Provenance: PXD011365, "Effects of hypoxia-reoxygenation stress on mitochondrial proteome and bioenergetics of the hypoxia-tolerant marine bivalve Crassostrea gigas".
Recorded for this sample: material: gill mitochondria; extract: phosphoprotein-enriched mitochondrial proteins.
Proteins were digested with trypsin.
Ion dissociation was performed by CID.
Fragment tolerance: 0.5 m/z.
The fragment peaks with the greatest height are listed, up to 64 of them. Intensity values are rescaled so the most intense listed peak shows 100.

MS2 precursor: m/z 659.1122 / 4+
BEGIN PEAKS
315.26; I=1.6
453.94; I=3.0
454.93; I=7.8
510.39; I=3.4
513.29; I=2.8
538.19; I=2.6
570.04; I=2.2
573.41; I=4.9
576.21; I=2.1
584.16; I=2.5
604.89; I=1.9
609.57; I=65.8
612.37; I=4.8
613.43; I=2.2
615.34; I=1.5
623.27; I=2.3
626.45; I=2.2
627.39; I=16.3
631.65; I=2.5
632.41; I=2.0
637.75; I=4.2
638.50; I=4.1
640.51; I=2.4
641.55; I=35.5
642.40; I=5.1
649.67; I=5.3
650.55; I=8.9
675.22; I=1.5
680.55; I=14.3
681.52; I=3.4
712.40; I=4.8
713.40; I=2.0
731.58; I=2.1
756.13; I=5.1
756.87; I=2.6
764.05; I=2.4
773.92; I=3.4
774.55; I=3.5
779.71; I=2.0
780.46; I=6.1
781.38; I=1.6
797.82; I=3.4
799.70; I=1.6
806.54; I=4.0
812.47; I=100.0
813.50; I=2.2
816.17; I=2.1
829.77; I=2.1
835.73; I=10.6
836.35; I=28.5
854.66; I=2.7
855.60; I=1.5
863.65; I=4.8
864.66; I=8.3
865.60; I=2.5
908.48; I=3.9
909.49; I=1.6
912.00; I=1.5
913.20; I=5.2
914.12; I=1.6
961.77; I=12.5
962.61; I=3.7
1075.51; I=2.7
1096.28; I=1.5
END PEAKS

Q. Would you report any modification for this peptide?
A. No, nothing to report.

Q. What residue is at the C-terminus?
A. Lysine, written K.

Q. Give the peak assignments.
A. y24 3+ = 812.47, y19 3+ = 641.55, y13 2+ = 680.55, y19 2+ = 961.77, y25 3+ = 835.73, y17 2+ = 864.66, y15 2+ = 780.46, y18 2+ = 913.20, y6 = 612.37, b7 = 712.40, b17 2+ = 863.65, y9 = 908.48, b6 = 584.16, y6 13C = 613.43, y16 2+ = 816.17, b7 13C = 713.40, y9 13C = 909.49

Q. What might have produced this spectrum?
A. KAPASEKPPPAAEPPKEPAKPAEAPK 99%

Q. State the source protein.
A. Dihydrolipoyllysine-residue succinyltransferase component of 2-oxoglutarate dehydrogenase complex, mitochondrial (CGI_10022027, K1RJ48), residues 87 to 112.

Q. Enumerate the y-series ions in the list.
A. y6, y9, y13, y15, y16, y17, y18, y19, y24 and y25.

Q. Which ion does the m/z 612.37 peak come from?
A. The ion at m/z 612.37 is y6, corresponding to the last 6 residues (PAEAPK), charge 1+.